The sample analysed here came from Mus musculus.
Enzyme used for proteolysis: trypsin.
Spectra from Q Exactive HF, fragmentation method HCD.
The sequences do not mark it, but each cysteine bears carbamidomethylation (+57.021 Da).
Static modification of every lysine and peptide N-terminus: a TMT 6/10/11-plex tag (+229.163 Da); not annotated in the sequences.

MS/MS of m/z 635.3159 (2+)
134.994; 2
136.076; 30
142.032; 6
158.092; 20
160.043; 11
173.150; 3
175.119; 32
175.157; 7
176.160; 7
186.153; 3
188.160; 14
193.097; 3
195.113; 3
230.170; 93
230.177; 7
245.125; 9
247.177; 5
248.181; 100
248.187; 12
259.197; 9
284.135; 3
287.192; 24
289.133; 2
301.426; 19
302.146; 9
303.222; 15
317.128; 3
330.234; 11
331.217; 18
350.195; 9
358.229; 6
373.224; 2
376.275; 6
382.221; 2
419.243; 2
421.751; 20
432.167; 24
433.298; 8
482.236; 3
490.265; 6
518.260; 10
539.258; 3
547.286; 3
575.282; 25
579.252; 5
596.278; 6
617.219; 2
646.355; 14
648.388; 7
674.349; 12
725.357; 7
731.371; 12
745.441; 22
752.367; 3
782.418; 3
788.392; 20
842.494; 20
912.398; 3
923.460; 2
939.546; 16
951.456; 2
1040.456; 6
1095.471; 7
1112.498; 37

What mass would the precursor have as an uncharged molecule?
It comes to 1268.617 Da, via (m/z − 1.00728) × 2.

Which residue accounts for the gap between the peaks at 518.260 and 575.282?
The gap equals 57.022 and corresponds to glycine (G), which has a residue mass of 57.021.

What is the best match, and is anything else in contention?
GACGVGGYGSR
Certainty: very strong, 99%

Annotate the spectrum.
imm(Y) (136.076), y1-17 (158.092), y1 (175.119), cleaved tag (230.170), y2-17 (245.125), a1 (259.197), b1 (287.192), y3-17 (302.146), int CGV (317.128), a2 (330.234), b2 (358.229), y4 (482.236), a3 (490.265), b3 (518.260), y5 (539.258), a4 (547.286), b4 (575.282), y6-17 (579.252), y6 (596.278), a5 (646.355), b5 (674.349), b6 (731.371), y8 (752.367), b7 (788.392), y9 (912.398), a8 (923.460), b8 (951.456)